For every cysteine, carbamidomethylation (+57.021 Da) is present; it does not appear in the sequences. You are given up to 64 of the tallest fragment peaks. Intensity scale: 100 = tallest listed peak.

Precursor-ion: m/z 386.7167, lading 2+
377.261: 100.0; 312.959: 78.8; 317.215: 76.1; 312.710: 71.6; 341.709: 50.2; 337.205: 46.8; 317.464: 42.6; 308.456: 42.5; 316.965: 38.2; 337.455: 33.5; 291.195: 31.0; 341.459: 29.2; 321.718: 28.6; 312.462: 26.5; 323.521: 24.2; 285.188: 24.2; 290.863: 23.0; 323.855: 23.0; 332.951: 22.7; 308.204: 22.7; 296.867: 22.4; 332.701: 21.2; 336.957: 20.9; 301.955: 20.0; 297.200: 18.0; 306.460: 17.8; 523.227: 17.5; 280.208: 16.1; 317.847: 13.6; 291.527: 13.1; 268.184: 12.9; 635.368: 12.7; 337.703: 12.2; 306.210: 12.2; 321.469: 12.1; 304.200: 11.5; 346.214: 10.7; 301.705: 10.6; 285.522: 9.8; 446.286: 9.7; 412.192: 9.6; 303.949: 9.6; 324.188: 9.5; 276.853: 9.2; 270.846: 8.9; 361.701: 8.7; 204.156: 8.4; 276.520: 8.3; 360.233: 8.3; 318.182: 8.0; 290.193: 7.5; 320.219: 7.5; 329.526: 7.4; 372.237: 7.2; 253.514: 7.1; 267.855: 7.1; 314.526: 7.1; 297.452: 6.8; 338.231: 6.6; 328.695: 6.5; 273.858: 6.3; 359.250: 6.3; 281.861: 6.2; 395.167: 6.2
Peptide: unidentified
Observed mass: 771.419 Da

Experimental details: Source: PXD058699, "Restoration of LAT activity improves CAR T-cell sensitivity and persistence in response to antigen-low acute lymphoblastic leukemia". The biological material was derived from Homo sapiens. Proteins were cut into peptides with trypsin. Acquisition: HCD on Q Exactive HF-X.